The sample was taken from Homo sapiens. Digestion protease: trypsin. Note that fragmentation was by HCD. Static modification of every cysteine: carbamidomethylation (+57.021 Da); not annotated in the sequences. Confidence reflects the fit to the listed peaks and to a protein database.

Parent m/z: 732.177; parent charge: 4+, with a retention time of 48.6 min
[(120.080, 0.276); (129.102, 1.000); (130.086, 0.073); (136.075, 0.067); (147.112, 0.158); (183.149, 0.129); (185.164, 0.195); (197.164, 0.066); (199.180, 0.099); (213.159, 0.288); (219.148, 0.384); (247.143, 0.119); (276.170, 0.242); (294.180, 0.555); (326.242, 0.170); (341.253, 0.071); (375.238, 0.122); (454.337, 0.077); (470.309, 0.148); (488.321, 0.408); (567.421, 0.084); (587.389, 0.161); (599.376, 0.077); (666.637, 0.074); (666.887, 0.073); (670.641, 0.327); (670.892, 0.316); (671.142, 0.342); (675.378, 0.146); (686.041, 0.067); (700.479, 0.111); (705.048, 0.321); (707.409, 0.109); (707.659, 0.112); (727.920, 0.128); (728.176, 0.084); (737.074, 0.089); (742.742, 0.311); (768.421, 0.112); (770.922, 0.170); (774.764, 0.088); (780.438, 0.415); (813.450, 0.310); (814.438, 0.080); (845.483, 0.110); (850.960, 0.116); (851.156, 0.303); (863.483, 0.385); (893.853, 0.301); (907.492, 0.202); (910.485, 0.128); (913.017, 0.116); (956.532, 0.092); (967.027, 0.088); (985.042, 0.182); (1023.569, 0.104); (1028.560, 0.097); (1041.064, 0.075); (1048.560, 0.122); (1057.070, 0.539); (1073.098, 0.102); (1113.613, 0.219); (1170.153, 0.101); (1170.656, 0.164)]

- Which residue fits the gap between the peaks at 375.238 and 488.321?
  The two peaks differ by 113.083; this matches leucine or isoleucine (L/I), residue mass 113.084.

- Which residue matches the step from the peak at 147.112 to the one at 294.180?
  Gap: 147.068 | Match: phenylalanine (F) | Residue mass: 147.068

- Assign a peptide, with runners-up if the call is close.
  VFKLVLLGSGSVGKSSLALRYVKNDFK, firm

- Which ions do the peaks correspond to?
  120.080 Imm-F | 129.102 y1-H2O | 130.086 y1-NH3 | 136.075 Imm-Y | 147.112 y1 | 185.164 int LV-CO | 213.159 int LV | 219.148 a2 | 247.143 b2 | 276.170 y2-H2O | 294.180 y2 | 326.242 int LVL | 341.253 int KLV | 375.238 b3 | 454.337 int KLVL | 470.309 b4-H2O | 488.321 b4 | 587.389 b5 | 670.641 y25++++ | 670.892 y25++++ isotope | 671.142 y25++++ 2nd isotope | 675.378 y11-NH3++ | 686.041 y19+++ | 700.479 b6 | 705.048 y20+++ | 707.409 y26++++ | 707.659 y26++++ isotope | 727.920 parent-NH3++++ | 728.176 parent-NH3++++ isotope | 742.742 y21+++ | 770.922 y13++ | 780.438 y22+++ | 851.156 y24+++ | 863.483 y15++ | 893.853 y25+++ | 913.017 y16++ | 956.532 y17++ | 985.042 y18++ | 1028.560 y19++ | 1048.560 y20-NH3++ | 1057.070 y20++ | 1113.613 y21++ | 1170.153 y22++ | 1170.656 y22++ isotope